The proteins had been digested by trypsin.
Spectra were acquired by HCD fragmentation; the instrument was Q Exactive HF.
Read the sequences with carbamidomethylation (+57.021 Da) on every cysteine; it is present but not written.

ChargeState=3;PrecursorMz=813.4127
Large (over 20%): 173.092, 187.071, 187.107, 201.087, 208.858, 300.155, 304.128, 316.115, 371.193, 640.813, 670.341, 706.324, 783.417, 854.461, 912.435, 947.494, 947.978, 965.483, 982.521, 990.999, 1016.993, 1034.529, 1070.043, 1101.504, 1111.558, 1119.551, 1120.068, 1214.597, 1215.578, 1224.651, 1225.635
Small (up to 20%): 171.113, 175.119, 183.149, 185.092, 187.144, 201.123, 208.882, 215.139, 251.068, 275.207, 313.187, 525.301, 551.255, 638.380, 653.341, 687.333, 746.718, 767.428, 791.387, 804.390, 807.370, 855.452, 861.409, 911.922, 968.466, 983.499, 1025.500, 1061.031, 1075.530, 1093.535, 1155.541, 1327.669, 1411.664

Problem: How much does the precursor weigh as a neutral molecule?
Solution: 2437.216 Da = 3 × (m/z − 1.00728).

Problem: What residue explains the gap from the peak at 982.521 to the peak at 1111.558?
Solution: For a gap of 129.037, the match is glutamate (E), with residue mass 129.043.

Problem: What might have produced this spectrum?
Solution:
* AEVASSPSKDEIIEQSELSYKK	0.99

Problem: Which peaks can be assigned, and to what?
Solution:
m/z 201.087: b2
m/z 1111.558: y9
m/z 1101.504: b11
m/z 1070.043: y19²⁺
m/z 1214.597: b12
m/z 947.494: y16²⁺
m/z 300.155: b3
m/z 1034.529: y18²⁺
m/z 854.461: y7
m/z 1224.651: y10
m/z 982.521: y8
m/z 173.092: a2
m/z 990.999: y17²⁺
m/z 670.341: PSKDEI internal
m/z 965.483: y8-NH3
m/z 371.193: b4
m/z 767.428: y6
m/z 525.301: y4
m/z 638.380: y5
m/z 1061.031: y19-H2O²⁺
m/z 185.092: SP internal
m/z 201.123: LS internal
m/z 275.207: y2
m/z 855.452: y14²⁺
m/z 313.187: PSK internal
m/z 171.113: VA internal
m/z 1327.669: b13
m/z 551.255: b11²⁺
m/z 746.718: y20³⁺